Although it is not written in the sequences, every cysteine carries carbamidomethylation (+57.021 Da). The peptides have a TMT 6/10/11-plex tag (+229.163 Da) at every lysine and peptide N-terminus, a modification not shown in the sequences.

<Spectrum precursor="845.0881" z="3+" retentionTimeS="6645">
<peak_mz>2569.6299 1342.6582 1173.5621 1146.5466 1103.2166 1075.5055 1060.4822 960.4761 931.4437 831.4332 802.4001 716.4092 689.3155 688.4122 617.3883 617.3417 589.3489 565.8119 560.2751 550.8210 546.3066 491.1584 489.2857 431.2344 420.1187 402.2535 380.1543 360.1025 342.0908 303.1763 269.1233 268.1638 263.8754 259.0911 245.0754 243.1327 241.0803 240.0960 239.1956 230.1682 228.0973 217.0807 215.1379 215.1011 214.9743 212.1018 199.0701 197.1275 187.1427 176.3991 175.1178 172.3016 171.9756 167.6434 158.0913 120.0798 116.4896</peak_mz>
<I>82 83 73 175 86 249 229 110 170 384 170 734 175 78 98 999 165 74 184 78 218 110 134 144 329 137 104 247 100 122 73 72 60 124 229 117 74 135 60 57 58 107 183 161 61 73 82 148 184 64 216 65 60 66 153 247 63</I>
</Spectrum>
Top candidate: TASGAVDEDALTLEELEEQQR, firm, 99%
Modified residues: only the fixed ones; Calculated monoisotopic mass: 2532.2394 Da; Precursor error: +1.2 ppm; Explained intensity: 76%; Organism: Homo sapiens; Precursor neutral mass: 2532.242 Da; Residues the ladder does not order: T1-A2, L11-T12
What each peak is: 617.34: b5; 716.41: b6; 831.43: b7; 1075.51: b9; 360.10: internal-DED; 245.08: internal-DE; 1060.48: y8; 546.31: b4; 175.12: y1; 187.14: internal-LT-CO; 560.28: y4; 215.14: internal-LT; 1146.55: b10; 689.32: y5; 931.44: y7; 802.40: y6; 589.35: a5; 215.10: internal-VD; 158.09: y1-NH3; 197.13: internal-LT-H2O; 431.23: y3; 402.25: b2; 489.29: b3; 259.09: internal-EE; 303.18: y2; 243.13: internal-LE; 960.48: b8; 217.08: internal-DE-CO; 342.09: internal-DED-H2O; 1342.66: b12-H2O; 688.41: a6; 241.08: internal-EE-H2O; 1173.56: y9; 230.17: whole tag

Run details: Sample: Homo sapiens. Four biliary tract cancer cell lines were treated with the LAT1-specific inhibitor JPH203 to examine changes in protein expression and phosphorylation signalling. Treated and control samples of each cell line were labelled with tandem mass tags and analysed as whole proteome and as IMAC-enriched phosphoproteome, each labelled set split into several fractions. Conditions of this sample: strain: KKU-213; material: biliary tract cancer cells; extract: whole proteome. Protease for the digest: trypsin. MS instrument: Q Exactive.